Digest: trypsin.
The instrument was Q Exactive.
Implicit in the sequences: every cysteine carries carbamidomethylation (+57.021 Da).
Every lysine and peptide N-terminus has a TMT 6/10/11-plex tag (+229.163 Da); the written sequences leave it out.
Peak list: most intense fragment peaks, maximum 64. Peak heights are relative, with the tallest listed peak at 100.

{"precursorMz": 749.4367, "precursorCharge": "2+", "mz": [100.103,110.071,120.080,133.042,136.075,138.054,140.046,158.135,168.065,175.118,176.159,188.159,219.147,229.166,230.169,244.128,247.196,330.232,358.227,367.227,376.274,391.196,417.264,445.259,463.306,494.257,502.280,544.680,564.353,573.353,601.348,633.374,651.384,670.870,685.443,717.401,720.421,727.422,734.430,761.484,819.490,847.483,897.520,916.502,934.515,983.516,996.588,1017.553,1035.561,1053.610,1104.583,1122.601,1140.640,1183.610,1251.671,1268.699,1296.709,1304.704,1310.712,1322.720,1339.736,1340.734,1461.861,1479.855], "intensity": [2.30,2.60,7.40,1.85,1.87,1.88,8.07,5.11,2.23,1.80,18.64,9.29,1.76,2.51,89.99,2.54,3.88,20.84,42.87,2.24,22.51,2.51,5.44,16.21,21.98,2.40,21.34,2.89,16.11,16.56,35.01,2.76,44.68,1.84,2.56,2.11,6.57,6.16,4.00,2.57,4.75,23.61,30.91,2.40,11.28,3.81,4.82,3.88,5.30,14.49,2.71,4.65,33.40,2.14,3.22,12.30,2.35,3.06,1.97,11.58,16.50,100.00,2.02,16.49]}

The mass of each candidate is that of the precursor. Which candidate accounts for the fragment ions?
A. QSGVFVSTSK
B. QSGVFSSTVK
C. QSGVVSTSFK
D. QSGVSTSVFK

Answer A: QSGVFVSTSK. Looking at matched b and y ions, we get 16 for A, 10 for B, 10 for C and 10 for D.

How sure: firm
Fragment annotation:
120.080  imm(F)
230.169  tag ion
244.128  SGV internal
330.232  a1
358.227  b1
376.274  y1
391.196  SGVF internal
417.264  a2
445.259  b2
463.306  y2
502.280  b3
564.353  y3
573.353  a4
601.348  b4
633.374  y4-H2O
651.384  y4
819.490  a6
847.483  b6
897.520  y6
916.502  b7-H2O
934.515  b7
996.588  y7
1017.553  b8-H2O
1035.561  b8
1053.610  y8
1104.583  b9-H2O
1122.601  b9
1140.640  y9